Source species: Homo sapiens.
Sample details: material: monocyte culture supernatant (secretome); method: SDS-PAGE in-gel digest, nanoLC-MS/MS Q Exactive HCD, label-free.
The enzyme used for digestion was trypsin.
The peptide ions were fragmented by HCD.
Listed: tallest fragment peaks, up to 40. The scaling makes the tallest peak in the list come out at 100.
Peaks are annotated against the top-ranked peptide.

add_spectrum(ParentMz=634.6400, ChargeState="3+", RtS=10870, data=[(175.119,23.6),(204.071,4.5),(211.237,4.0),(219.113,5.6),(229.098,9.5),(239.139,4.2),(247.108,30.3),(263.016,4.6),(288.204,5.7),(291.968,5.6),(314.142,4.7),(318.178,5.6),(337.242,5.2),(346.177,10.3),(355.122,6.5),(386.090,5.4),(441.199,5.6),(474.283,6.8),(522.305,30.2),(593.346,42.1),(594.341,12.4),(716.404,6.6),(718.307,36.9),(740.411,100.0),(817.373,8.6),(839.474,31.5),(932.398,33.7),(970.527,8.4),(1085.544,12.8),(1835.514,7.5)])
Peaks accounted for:
  175.119 y1
  219.113 a2
  229.098 b2-H2O
  247.108 b2
  288.204 y2
  318.178 a3
  346.177 b3
  522.305 y4
  593.346 y5
  718.307 b6
  740.411 y6
  817.373 b7
  839.474 y7
  932.398 b8
  970.527 y8
  1085.544 y9
Potential peptides:
1. [Acetyl]-FGVEQDVDMVFASFIR [near certain]
Modifications: acetylation on the N-terminus | Formula: C87H128N20O26S | Share of listed intensity explained: 83% | Backbone bonds with an ion: 11 of 15 | Precursor neutral mass: 1900.898 Da | Order not shown by the fragments: F1-G2, E4-D6, S13-F14